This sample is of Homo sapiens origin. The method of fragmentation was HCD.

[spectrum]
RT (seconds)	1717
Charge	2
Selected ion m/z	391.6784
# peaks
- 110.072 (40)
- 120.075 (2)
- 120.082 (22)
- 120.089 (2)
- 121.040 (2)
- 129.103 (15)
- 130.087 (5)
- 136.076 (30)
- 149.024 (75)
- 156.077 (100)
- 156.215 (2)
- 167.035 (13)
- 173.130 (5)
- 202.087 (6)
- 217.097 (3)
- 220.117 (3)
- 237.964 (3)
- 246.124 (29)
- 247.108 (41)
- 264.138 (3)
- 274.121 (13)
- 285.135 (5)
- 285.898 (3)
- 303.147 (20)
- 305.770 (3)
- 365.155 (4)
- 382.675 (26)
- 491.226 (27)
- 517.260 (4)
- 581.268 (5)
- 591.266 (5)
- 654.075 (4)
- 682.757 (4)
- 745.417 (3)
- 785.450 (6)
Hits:
* QYTSFH	leaning
Neutral mass: 781.342 Da
Ion assignments: 110.072: H immonium | 120.082: F immonium | 136.076: Y immonium | 156.077: y1 | 264.138: a2 | 274.121: b2-H2O | 285.135: y2-H2O | 303.147: y2 | 382.675: p-H2O^2 | 491.226: y4